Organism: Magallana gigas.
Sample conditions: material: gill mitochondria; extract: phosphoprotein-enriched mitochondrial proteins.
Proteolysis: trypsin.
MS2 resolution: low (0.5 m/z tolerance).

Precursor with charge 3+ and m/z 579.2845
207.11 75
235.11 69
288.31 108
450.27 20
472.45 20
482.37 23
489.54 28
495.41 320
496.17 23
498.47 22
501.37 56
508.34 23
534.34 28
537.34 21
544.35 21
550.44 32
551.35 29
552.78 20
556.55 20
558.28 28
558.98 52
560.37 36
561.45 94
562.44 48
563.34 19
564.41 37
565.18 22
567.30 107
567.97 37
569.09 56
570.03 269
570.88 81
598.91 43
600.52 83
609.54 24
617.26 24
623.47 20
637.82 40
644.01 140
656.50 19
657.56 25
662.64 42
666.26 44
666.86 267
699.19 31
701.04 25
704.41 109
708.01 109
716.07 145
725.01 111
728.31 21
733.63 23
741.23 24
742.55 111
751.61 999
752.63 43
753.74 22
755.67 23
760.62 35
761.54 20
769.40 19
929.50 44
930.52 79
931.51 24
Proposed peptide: SFSQSGFLLHNDDIR - secure, 99%
Elemental formula: C76H114N22O25
Monoisotopic mass: 1734.8325 Da
Bond coverage: 7 of 14
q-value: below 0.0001
Protein: NADH dehydrogenase [ubiquinone] 1 alpha subcomplex assembly factor 3 (A0A8W8HVX4)
Location: 52-66
Species: Magallana gigas
Observed mass: 1734.832 Da
Order taken from the database: S1-F2, G6-F7, H10-D13, I14-R15
Labelled peaks: 207.11 is a2; 235.11 is b2; 288.31 is y2; 450.27 is b4; 495.41 is y13-H2O+++; 498.47 is y8++; 537.34 is b5; 600.52 is y10++; 644.01 is y11++; 708.01 is y12++; 716.07 is b13-H2O++; 725.01 is b13++; 741.23 is b7; 742.55 is y13-H2O++; 751.61 is y13++; 769.40 is y6